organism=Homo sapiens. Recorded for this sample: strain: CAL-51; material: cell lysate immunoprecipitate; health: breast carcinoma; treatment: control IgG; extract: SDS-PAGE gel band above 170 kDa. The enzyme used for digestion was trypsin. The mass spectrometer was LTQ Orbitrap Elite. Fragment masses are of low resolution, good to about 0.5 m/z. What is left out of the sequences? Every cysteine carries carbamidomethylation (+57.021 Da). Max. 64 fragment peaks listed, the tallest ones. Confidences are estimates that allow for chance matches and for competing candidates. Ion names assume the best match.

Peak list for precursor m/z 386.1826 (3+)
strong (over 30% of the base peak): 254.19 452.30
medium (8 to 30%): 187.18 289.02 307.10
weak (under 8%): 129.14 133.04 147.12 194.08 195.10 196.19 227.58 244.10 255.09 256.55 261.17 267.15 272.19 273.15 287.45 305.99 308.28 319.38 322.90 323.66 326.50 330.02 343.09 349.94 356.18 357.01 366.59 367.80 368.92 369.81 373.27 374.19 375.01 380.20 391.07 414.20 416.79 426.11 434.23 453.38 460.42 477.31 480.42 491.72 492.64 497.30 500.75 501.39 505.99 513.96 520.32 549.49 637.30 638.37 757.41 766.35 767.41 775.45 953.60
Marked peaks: 147.12 y(1), 307.10 y(2), 477.31 y(4), 637.30 y(5), 319.38 y(5)^2+, 766.35 y(6), 452.30 y(7)^2+, 500.75 y(8)^2+, 254.19 b(2), 520.32 b(4), 289.02 y(2)-18, 373.27 b(3)-18, 374.19 b(3)-17, 187.18 b(3)-18^2+, 375.01 b(3)-17 13C, 767.41 y(6) 13C
Putative peptide: RPHECGICK
Match probability: 99%
Modifications: only the fixed ones | Chemical formula: C46H77N17O14S2 | Error: -1.5 ppm | Share of listed intensity explained: 64% | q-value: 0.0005 | Protein match: Zinc finger E-box-binding homeobox 1 (ZEB1, P37275) | Location: 930-938 | Species: Homo sapiens | Measured neutral mass: 1155.526 Da | Order not shown by the fragments: G6-I7